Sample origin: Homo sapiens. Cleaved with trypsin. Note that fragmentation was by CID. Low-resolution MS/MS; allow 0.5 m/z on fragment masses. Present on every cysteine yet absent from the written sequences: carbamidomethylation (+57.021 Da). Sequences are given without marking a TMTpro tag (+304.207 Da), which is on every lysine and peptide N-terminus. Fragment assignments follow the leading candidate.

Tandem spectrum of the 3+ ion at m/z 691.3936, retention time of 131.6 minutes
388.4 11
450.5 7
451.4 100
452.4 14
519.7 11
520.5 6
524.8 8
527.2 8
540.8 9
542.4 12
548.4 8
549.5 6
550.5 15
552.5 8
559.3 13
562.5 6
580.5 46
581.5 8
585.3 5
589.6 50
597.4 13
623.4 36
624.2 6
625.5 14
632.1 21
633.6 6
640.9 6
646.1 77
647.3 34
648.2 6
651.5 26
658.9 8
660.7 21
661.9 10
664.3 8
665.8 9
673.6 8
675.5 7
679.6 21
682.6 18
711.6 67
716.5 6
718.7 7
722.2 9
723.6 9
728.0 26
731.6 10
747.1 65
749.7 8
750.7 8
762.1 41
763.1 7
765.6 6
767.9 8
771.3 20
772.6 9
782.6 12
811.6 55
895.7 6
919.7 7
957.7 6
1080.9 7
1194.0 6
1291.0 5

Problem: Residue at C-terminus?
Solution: That is lysine (K).

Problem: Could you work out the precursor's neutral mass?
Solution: Evaluating 3 × (m/z − 1.00728) gives 2071.159 Da.

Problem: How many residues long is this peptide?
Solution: 12 amino acid residues.

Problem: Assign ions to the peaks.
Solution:
451.4	y1
580.5	y2
651.5	y3
782.6	y4
895.7	y5
771.3	y10²⁺
772.6	b4
919.7	b5
589.6	b7²⁺
1291.0	b8
646.1	b8²⁺
711.6	b9²⁺
747.1	b10²⁺
811.6	b11²⁺
562.5	y2-H2O
633.6	y3-H2O
765.6	y4-NH3
452.4	y1 M+1
581.5	y2 M+1

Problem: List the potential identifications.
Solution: LIQLM(ox)EEIMAEK
Est. probability: 0.99